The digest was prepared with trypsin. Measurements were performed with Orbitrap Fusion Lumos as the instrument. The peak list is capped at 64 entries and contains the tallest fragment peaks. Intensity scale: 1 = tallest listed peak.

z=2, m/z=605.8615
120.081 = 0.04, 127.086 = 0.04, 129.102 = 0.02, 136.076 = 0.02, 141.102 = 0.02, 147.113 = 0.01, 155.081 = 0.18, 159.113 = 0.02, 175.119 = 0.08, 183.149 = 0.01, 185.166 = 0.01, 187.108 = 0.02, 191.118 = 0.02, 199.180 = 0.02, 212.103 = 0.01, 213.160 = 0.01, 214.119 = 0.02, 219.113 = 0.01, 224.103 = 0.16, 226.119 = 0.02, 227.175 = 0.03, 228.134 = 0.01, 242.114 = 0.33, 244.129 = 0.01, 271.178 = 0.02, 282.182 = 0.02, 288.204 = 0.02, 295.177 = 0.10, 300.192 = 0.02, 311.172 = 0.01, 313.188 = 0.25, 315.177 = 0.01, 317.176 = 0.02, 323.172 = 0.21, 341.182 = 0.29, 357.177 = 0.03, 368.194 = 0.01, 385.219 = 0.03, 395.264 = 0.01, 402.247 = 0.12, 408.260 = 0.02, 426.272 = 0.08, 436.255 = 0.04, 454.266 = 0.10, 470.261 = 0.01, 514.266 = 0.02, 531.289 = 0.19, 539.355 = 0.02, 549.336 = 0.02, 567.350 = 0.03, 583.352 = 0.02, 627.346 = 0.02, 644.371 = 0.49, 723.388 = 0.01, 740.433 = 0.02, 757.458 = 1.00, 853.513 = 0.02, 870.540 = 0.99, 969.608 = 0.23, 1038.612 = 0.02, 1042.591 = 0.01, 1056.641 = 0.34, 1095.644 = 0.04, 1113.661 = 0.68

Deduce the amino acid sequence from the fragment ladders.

With a charge of 2+, the precursor at m/z 605.8615 amounts to 1209.708 Da as a neutral molecule.

Take water plus a proton (19.018) as the start and read the y series from the C-terminus:
y1 175.119: +156.101 = R
y2 288.204: +113.085 = L/I
y3 402.247: +114.043 = N
y4 531.289: +129.042 = E
y5 644.371: +113.082 = L/I
y6 757.458: +113.087 = L/I
y7 870.540: +113.082 = L/I
y8 969.608: +99.068 = V
y9 1056.641: +87.033 = S
y10 1113.661: +57.020 = G
Gap from the last y ion to MH+: 97.05 = P

b-ion ladder, read starting at the N-terminus, from a single proton (1.007):
b2 155.081: +154.074 = a gap, perhaps G + P
b3 242.114: +87.033 = S
b4 341.182: +99.068 = V
b5 454.266: +113.084 = L/I
b6 567.350: +113.084 = L/I

The sequence assigned to this spectrum is PGSVILLENLR, and its computed mass is 1209.708 Da. The masses do not tell L from I, so that choice is not read from the ladders.

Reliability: near certain, 99%
Marked peaks:
* 127.086 = a2
* 155.081 = b2
* 159.113 = int(SV-CO)
* 175.119 = y1
* 185.166 = int(VI-CO)
* 187.108 = int(SV)
* 199.180 = int(IL-CO)
* 213.160 = int(VI)
* 214.119 = a3
* 224.103 = b3-H2O
* 226.119 = int(GSV-H2O)
* 227.175 = int(IL)
* 228.134 = int(NL)
* 242.114 = b3
* 244.129 = int(GSV)
* 271.178 = y2-NH3
* 282.182 = int(SVI-H2O)
* 288.204 = y2
* 300.192 = int(SVI)
* 313.188 = a4
* 323.172 = b4-H2O
* 341.182 = b4
* 357.177 = int(LEN)
* 385.219 = y3-NH3
* 402.247 = y3
* 426.272 = a5
* 436.255 = b5-H2O
* 454.266 = b5
* 470.261 = int(LLEN)
* 514.266 = y4-NH3
* 531.289 = y4
* 539.355 = a6
* 549.336 = b6-H2O
* 567.350 = b6
* 627.346 = y5-NH3
* 644.371 = y5
* 740.433 = y6-NH3
* 757.458 = y6
* 853.513 = y7-NH3
* 870.540 = y7
* 969.608 = y8
* 1056.641 = y9
* 1095.644 = y10-H2O
* 1113.661 = y10